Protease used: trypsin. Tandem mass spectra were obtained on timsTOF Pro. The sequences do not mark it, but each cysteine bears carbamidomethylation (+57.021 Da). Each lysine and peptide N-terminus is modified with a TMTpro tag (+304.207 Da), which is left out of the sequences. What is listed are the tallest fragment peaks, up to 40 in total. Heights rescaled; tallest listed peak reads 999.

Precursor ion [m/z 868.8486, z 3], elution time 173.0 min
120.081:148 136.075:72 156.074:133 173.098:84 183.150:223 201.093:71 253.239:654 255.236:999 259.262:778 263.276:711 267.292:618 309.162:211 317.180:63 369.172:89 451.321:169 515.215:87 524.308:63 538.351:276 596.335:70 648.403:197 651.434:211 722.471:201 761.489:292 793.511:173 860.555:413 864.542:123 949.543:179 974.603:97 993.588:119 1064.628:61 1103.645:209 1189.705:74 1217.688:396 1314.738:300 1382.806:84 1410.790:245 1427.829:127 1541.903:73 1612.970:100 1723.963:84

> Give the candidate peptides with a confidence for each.
IVMLVNENPLLAEAAALSK, probability 99%

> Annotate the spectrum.
860.555: b5; 1217.688: b8; 1314.738: b9; 761.489: b4; 538.351: y2; 1410.790: b10-NH3; 651.434: y3; 1103.645: b7; 722.471: y4; 648.403: b3; 793.511: y5; 451.321: y1; 1427.829: b10; 864.542: y6; 993.588: y7; 974.603: b6; 1723.963: b13-NH3; 524.308: y8-NH3²⁺; 1064.628: y8

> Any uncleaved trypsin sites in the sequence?
Zero.